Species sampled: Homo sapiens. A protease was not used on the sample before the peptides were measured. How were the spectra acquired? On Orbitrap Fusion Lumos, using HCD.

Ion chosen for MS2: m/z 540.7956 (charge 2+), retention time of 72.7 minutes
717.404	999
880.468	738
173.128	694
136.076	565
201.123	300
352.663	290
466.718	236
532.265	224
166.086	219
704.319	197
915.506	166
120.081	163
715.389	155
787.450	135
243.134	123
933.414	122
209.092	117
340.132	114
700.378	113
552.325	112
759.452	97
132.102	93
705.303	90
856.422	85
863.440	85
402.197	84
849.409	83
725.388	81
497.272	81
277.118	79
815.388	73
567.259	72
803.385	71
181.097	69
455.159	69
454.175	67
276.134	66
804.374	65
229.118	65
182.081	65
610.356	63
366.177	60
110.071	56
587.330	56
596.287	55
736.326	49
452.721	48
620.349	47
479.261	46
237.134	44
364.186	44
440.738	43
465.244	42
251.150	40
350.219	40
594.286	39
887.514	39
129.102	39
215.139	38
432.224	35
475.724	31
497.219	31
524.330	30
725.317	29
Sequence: SLYPRGIQF
Assignment confidence: 0.99
Close rivals: -
PTMs: none | Chemical formula: C51H77N13O13 | Monoisotopic mass: 1079.5764 Da | Mass error: +0.2 ppm | Explained intensity: 57% | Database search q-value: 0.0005 | Protein's organism: Homo sapiens | Order not shown by the fragments: S1-L2, R5-I7
Matched peaks: 717.40 y6; 880.47 y7; 173.13 a2; 136.08 Y immonium; 201.12 b2; 166.09 y1; 915.51 b8; 120.08 F immonium; 787.45 b7; 700.38 y6-NH3; 552.33 int PRGIQ; 759.45 a7; 863.44 y7-NH3; 277.12 y2-NH3; 276.13 y2-H2O; 620.35 y5; 364.19 b3; 440.74 y7++; 887.51 a8; 432.22 y7-NH3++
Likely also present: QPMDIHVEL, charge 2, m/z 541.27; its peaks: 132.10 y1; 497.27 y4; 610.36 y5; 725.39 y6; 856.42 y7